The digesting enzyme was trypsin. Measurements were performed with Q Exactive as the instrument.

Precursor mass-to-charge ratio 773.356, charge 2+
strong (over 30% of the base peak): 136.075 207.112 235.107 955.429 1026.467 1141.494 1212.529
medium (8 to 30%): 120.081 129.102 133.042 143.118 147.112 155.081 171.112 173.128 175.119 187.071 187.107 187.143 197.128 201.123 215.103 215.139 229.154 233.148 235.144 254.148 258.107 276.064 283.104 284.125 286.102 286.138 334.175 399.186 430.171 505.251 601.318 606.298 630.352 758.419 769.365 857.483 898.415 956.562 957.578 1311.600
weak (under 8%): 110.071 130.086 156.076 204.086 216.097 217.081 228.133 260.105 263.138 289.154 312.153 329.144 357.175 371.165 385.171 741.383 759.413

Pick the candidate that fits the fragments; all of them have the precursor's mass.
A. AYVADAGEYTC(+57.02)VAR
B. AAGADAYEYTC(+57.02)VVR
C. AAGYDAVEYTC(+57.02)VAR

A, sequence AYVADAGEYTC(+57.02)VAR.

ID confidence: high, 99%
Peak assignments: 235.107 is b(2); 207.112 is a(2); 136.075 is Imm-Y; 1212.529 is y(11); 955.429 is y(8); 1026.467 is y(9); 1141.494 is y(10); 175.119 is y(1); 334.175 is b(3); 769.365 is y(6); 286.138 is int VAD; 143.118 is int VA-CO; 898.415 is y(7); 171.112 is int VA; 1311.600 is y(12); 606.298 is y(5); 258.107 is int ADA; 505.251 is y(4); 235.144 is int YV-CO; 187.071 is int AD; 133.042 is Imm-C(cam); 357.175 is int VADA; 260.105 is int C(+57.02)V; 263.138 is int YV